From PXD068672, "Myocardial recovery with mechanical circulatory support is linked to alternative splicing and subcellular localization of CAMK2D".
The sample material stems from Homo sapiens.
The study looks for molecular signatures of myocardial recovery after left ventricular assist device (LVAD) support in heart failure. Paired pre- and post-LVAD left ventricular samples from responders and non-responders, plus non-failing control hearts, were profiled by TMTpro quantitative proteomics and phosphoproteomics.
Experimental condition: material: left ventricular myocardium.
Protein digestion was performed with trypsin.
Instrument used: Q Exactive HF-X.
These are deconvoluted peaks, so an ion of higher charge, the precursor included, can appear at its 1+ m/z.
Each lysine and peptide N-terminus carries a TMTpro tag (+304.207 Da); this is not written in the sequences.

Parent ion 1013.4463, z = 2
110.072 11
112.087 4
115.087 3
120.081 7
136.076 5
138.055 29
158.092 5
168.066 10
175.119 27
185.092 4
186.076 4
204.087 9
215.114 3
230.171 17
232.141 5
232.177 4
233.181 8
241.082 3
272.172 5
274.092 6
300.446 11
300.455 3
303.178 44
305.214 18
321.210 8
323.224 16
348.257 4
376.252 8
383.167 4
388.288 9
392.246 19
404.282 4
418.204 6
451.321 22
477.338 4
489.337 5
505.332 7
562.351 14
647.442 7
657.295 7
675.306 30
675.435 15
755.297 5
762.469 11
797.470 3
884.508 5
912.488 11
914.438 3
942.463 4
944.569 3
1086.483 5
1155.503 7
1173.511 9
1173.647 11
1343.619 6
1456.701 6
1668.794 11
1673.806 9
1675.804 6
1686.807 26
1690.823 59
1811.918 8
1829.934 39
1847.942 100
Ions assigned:
- 175.119: y1 +R
- 232.141: y2 +G
- 303.178: y3 +A
- 418.204: y4 +D
- 675.306: y6 +QE
- 392.246: b1 +S
- 505.332: b2 +L
- 562.351: b3 +G
- 675.435: b4 +L
- 158.092: y1-17
- 215.114: y2-17
- 657.295: y6-18
- 1086.483: y11-98
- 477.338: a2
- 647.442: a4
- 112.087: Imm-R-17
- 305.214: tag ion
ID: SLGLS[+79.9663]LS[+79.9663]GGDQEDAGR - 0.99
Modifications: phosphorylation on S5 and phosphorylation on S7; Precursor mass error: +0.1 ppm; Cleavages seen: 9 of 15; From protein: N-acetyl-D-glucosamine kinase (NAGK, Q9UJ70); Residues: 70-85